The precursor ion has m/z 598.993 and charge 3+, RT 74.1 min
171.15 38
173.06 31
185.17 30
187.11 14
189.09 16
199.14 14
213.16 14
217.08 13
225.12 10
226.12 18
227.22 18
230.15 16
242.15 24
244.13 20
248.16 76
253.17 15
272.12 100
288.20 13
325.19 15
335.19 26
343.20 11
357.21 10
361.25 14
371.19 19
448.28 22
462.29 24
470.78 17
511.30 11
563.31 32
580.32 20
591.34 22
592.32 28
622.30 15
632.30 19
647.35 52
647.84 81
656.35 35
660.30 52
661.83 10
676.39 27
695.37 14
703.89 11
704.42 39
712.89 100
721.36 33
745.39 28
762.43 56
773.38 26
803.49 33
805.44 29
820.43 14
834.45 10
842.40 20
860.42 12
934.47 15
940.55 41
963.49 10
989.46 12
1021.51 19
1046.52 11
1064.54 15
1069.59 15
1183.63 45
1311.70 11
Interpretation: GDVVLQNEHVIETLTK
P(correct): 0.99
Mods: none | Formula: C78H131N21O27 | Bonds covered: 13 of 15 | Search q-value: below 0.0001 | Protein: Unconventional myosin-Ic (myo1cb, A0A286Y9H2) | Residues: 996-1011 | Measured neutral mass: 1793.957 Da
Assigned peaks:
int(VV-28)	171.15
b2	173.06
int(VL-28)	185.17
int(VV)	199.14
int(VL)	213.16
y2-18	230.15
int(LQ)	242.15
a3	244.13
y2	248.16
b3	272.12
a4	343.20
y3	361.25
b4	371.19
y4	462.29
y8^2	470.78
y5	591.34
y10^2	592.32
y11-18^2	647.35
y11-17^2	647.84
y11^2	656.35
y12-18^2	703.89
y6	704.42
y12^2	712.89
y13^2	762.43
y7	803.49
y8	940.55
y9	1069.59
y10	1183.63
y11	1311.70

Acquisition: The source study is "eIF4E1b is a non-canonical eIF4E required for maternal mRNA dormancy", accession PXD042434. Sample species: Danio rerio. The sample was digested using trypsin. Peptides were fragmented with HCD.